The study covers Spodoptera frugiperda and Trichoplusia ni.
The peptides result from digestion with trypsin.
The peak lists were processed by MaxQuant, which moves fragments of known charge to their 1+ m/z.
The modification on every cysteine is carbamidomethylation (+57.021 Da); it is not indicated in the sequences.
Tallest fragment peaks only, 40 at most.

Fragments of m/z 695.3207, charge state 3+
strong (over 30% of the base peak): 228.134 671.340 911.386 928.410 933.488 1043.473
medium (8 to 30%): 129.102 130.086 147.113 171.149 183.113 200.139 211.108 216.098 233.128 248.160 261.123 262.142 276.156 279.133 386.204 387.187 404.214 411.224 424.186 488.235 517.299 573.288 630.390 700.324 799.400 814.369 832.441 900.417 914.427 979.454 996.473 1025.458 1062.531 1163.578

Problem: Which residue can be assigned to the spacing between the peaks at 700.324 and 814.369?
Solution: The gap is 114.045, which matches asparagine (N), residue mass 114.043.

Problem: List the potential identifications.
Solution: IGRDEENNIEDGAPYYTK
Probability correct: 0.99

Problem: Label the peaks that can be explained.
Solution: 928.410 [b8], 671.340 [y5], 228.134 [int. NI], 911.386 [b8-NH3], 1043.473 [y9], 814.369 [b7], 411.224 [y3], 261.123 [int. PY], 914.427 [y8], 147.113 [y1], 233.128 [int. PY-CO], 129.102 [y1-H2O], 799.400 [y7], 424.186 [int. PYY], 900.417 [a8], 200.139 [int. NI-CO], 700.324 [b6], 248.160 [y2], 279.133 [y4-NH3++], 130.086 [y1-NH3], 1025.458 [y9-H2O]